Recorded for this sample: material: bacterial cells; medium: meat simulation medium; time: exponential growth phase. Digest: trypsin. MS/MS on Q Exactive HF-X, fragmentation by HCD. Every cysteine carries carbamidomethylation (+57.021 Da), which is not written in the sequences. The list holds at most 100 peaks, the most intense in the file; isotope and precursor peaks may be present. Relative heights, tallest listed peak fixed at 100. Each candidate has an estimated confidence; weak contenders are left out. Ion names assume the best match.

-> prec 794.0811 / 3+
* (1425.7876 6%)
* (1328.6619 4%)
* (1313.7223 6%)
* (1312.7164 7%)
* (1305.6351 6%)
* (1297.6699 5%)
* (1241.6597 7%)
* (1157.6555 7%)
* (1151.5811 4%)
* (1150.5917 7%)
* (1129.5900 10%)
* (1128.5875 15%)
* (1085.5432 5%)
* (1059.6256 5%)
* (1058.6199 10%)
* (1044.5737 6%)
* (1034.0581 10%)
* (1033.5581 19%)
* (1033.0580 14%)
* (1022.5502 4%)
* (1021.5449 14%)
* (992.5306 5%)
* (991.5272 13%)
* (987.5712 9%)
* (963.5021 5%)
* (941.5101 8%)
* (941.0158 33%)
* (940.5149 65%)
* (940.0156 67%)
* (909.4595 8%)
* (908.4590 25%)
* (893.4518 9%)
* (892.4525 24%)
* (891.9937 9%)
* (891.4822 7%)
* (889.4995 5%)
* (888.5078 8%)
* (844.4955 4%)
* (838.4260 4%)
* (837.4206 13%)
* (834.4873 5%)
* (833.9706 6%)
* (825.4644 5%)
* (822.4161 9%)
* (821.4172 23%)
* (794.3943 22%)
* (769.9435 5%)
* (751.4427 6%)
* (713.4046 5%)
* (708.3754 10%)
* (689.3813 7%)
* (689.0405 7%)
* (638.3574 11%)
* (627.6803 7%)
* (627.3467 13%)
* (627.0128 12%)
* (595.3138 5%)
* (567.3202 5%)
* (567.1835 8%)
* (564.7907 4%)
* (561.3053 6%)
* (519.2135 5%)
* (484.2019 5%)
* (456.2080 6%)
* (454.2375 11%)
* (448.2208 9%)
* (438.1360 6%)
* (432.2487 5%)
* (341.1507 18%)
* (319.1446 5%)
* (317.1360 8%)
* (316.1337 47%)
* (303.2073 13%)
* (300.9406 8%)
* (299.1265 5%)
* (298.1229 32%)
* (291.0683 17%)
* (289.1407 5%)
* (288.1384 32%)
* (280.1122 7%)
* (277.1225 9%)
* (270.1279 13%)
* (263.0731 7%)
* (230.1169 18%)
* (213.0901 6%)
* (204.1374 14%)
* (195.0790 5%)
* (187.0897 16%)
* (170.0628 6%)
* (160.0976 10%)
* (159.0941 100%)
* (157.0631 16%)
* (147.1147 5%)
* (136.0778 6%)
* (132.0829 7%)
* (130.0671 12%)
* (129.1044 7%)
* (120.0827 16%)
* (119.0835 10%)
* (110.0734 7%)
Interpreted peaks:
imm H	110.0734
y1-H2O	129.1044
imm Y	136.0778
y1	147.1147
imm W	159.0941
imm W M+1	160.0976
y2	204.1374
internal PD	213.0901
a2	288.1384
a2 M+1	289.1407
b2-H2O	298.1229
b2-H2O M+1	299.1265
y3	303.2073
b2	316.1337
b2 M+1	317.1360
internal PDQ	341.1507
y4	432.2487
internal PDQI	454.2375
b3-H2O	484.2019
internal PEYE	519.2135
y10^2	564.7907
internal PDQIL	567.3202
y5	595.3138
y17^3	627.0128
y17^3 M+1	627.3467
y17^3 M+2	627.6803
internal PDQILA	638.3574
y18^3	689.0405
y18^3 M+1	689.3813
y13^2	713.4046
y14^2	769.9435
y7	821.4172
y7 M+1	822.4161
y15-NH3^2	825.4644
y15^2	833.9706
y16^2	891.4822
y8	892.4525
y8 M+1	893.4518
y17^2	940.0156
y17^2 M+1	940.5149
y17^2 M+2	941.0158
y17^2 M+3	941.5101
y9	991.5272
y9 M+1	992.5306
y18^2	1033.0580
y18^2 M+1	1033.5581
y18^2 M+2	1034.0581
y10	1128.5875
y10 M+1	1129.5900
y11	1241.6597
y12	1312.7164
y12 M+1	1313.7223
y13	1425.7876
Candidates, best first:
#1 EWWPDQILALHVAPEYEVGK | 99%
Modified residues: none
Molecular formula: C113H162N26O31
Calculated monoisotopic mass: 2379.1899 Da
Share of listed intensity explained: 65%
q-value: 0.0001
Precursor neutral mass: 2379.221 Da